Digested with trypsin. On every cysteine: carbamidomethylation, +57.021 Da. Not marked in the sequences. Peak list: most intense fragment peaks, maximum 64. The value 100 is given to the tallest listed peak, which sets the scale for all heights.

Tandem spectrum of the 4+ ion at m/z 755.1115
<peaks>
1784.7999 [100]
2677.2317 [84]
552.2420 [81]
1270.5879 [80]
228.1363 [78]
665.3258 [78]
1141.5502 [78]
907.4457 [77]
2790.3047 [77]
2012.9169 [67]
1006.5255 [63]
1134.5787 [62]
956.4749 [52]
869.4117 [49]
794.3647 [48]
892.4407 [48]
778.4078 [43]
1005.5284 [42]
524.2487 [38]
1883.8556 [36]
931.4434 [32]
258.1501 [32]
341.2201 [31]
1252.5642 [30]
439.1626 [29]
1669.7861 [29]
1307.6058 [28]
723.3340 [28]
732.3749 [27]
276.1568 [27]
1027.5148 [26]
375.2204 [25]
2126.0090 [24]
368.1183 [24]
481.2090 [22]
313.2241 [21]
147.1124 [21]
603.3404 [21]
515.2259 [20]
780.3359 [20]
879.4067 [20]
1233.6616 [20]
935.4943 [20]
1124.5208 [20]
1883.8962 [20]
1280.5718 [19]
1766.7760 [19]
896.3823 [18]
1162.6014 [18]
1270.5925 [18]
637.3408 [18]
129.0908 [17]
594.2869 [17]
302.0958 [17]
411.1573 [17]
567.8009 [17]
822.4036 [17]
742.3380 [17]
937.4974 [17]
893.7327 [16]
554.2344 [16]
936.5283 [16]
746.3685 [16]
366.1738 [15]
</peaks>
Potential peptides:
  AGVLADDHLIEVNGENVENASHEEVVEK via the M+1 peak, 0.90
Mods: none; Calculated mass: 3015.4421 Da
Interpreted peaks:
<peaks>
1784.7999 [100] "none"
2677.2317 [84] "none"
552.2420 [81] "none"
1270.5879 [80] "none"
228.1363 [78] "b3"
665.3258 [78] "b13-H2O²⁺"
1141.5502 [78] "y10"
907.4457 [77] "none"
2790.3047 [77] "none"
2012.9169 [67] "none"
1006.5255 [63] "b10+i"
1134.5787 [62] "b11"
956.4749 [52] "y8"
869.4117 [49] "y7"
794.3647 [48] "none"
892.4407 [48] "b9"
778.4078 [43] "none"
1005.5284 [42] "b10"
524.2487 [38] "none"
1883.8556 [36] "none"
931.4434 [32] "none"
258.1501 [32] "y2-H2O"
341.2201 [31] "b4"
1252.5642 [30] "y11-H2O"
439.1626 [29] "int. ADDH"
1669.7861 [29] "y15"
1307.6058 [28] "none"
723.3340 [28] "none"
732.3749 [27] "y6"
276.1568 [27] "y2"
1027.5148 [26] "y9"
375.2204 [25] "y3"
2126.0090 [24] "none"
368.1183 [24] "int. DDH"
481.2090 [22] "int. DDHL"
313.2241 [21] "a4"
147.1124 [21] "y1"
603.3404 [21] "y5"
515.2259 [20] "none"
780.3359 [20] "none"
879.4067 [20] "none"
1233.6616 [20] "b12"
935.4943 [20] "none"
1124.5208 [20] "y10-NH3"
1883.8962 [20] "none"
1280.5718 [19] "none"
1766.7760 [19] "y16-NH3"
896.3823 [18] "none"
1162.6014 [18] "none"
1270.5925 [18] "y11"
637.3408 [18] "none"
129.0908 [17] "none"
594.2869 [17] "none"
302.0958 [17] "int. ADD"
411.1573 [17] "none"
567.8009 [17] "b11²⁺"
822.4036 [17] "none"
742.3380 [17] "y13²⁺"
937.4974 [17] "none"
893.7327 [16] "none"
554.2344 [16] "none"
936.5283 [16] "none"
746.3685 [16] "none"
366.1738 [15] "int. DHL"
</peaks>